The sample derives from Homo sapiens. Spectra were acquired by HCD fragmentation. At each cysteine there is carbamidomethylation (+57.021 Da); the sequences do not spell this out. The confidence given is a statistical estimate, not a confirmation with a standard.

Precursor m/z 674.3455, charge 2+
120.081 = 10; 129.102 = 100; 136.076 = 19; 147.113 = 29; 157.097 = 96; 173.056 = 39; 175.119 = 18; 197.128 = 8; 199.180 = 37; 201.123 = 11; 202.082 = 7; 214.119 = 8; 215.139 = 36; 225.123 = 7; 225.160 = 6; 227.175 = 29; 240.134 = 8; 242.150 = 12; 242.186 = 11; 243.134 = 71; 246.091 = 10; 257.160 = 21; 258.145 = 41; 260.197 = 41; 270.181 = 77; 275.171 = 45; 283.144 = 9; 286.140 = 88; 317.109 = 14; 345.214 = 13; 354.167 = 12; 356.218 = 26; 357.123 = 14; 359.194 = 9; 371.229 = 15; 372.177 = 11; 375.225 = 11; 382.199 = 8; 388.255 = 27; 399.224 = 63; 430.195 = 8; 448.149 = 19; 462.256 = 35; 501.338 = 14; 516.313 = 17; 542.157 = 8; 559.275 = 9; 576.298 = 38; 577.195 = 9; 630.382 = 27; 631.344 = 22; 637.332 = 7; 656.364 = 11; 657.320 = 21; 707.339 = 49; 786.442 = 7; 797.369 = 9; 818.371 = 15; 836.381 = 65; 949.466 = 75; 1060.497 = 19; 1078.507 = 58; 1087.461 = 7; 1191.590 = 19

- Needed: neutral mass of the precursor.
  From (m/z − 1.00728) × 2 we get 1346.676 Da.

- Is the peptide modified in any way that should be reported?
  Yes, the following: carbamylation on the N-terminus.

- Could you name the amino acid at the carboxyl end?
  K = lysine.

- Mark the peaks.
  129.102 a1+
147.113 y1+
157.097 b1+
202.082 int(NS)
215.139 int(LE-CO)
225.123 int(LE-H2O)
242.186 a2+
243.134 int(LE)
246.091 int(MN)
260.197 y2+
270.181 b2+
317.109 int(NSD)
354.167 int(ELE-H2O)
356.218 int(LEL)
371.229 a3+
372.177 int(ELE)
375.225 y3+
399.224 b3+
430.195 int(NSDL)
448.149 int(MNSD)
462.256 y4+
559.275 y5-NH3+
576.298 y5+
707.339 y6+
818.371 y7-H2O+
836.381 y7+
949.466 y8+
1060.497 y9-H2O+
1078.507 y9+
1191.590 y10+

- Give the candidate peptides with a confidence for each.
  [Carbamyl]-LLELEMNSDLK (99%)

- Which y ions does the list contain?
  y1, y2, y3, y4, y5, y6, y7, y8, y9 and y10.

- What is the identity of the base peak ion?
  The ion a1+ gives the peak at m/z 129.102; it corresponds to the first residue (L), charge 1+, minus CO.

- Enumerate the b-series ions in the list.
  b1, b2 and b3.